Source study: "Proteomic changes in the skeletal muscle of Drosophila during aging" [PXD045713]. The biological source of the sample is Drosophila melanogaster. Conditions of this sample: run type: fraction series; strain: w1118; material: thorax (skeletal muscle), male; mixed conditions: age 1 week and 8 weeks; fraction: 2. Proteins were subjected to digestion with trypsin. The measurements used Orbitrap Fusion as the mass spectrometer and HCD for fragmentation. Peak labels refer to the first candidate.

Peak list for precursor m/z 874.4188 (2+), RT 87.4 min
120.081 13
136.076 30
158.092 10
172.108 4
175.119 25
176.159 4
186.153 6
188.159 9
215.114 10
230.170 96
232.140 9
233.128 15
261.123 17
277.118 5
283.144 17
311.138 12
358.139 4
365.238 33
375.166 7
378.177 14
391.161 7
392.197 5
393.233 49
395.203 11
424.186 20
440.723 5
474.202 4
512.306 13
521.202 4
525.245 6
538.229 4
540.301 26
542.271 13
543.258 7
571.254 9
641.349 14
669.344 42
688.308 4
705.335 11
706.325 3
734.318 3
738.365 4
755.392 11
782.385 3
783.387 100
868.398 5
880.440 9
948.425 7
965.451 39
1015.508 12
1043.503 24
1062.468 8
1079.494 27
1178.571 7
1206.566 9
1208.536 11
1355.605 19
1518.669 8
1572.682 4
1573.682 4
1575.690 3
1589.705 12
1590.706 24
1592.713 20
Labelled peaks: 175.12 is y1 | 232.14 is y2 | 395.20 is y3 | 542.27 is y4 | 705.34 is y5 | 868.40 is y6 | 965.45 is y7 | 1079.49 is y8 | 1208.54 is y9 | 1355.61 is y10 | 393.23 is b1 | 540.30 is b2 | 669.34 is b3 | 783.39 is b4 | 880.44 is b5 | 1043.50 is b6 | 1206.57 is b7 | 158.09 is y1-NH3 | 215.11 is y2-NH3 | 378.18 is y3-NH3 | 525.25 is y4-NH3 | 688.31 is y5-NH3 | 948.43 is y7-NH3 | 1062.47 is y8-NH3 | 365.24 is a1 | 512.31 is a2 | 641.35 is a3 | 755.39 is a4 | 1015.51 is a6 | 1178.57 is a7 | 233.13 is PY-CO internal | 261.12 is PY internal | 277.12 is FE internal | 283.14 is YF-CO internal | 311.14 is YF internal | 375.17 is NPY internal | 391.16 is FEN internal | 424.19 is PYY internal | 474.20 is YYF internal | 538.23 is NPYY internal | 571.25 is PYYF internal | 734.32 is PYYFY internal | 120.08 is Imm-F | 136.08 is Imm-Y | 230.17 is intact tag
Leading candidate: (tmt)-YFENPYYFYGR, 0.99
Elemental formula: C84[13C]4H111N16[15N]O21 | Bond coverage: 10 of 10 | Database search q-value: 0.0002 | From protein: NADH dehydrogenase [ubiquinone] 1 alpha subcomplex subunit 12 (ND-B17.2, Q9VQD7) | Taxon: Drosophila melanogaster | Precursor neutral mass: 1746.823 Da | Order taken from the database: none